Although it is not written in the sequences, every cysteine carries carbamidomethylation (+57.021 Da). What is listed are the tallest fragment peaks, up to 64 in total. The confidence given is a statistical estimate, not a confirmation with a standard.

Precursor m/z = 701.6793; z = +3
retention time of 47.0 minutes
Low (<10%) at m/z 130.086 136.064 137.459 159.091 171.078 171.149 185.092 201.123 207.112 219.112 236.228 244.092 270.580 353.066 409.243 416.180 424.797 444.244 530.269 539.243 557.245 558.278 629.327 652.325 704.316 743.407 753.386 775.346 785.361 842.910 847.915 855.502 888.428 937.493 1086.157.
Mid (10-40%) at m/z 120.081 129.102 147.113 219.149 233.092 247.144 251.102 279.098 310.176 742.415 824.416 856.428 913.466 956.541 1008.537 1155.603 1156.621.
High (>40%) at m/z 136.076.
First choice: YDIGTGFGHFAIATQDVYK
Reliability: 99%
Runners-up: none close
PTMs: none
Calculated monoisotopic mass: 2102.0109 Da
Precursor error: +2.5 ppm
Intensity explained: 62%
Bonds covered: 11 of 18
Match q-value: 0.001
Neutral mass: 2102.016 Da
Residues the ladder does not order: Y1-D2, G4-H9, Q15-D16
Identified fragments: y1 147.113 | y2 310.176 | y3 409.243 | y5 652.325 | y6 753.386 | y7 824.416 | y8 937.493 | y9 1008.537 | y10 1155.603 | y16²⁺ 856.428 | b2 279.098 | y1-H2O 129.102 | y1-NH3 130.086 | y16-NH3²⁺ 847.915 | b10-H2O²⁺ 539.243 | b17-H2O²⁺ 888.428 | a2 251.102 | FA internal 219.112 | QD internal 244.092 | ATQD internal 416.180 | F immonium 120.081 | Y immonium 136.076

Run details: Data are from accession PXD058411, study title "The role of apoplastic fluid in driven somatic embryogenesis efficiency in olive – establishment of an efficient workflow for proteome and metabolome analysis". Sample species: Olea europaea subsp. europaea. Protease used: trypsin. The instrument used was Orbitrap Exploris 240.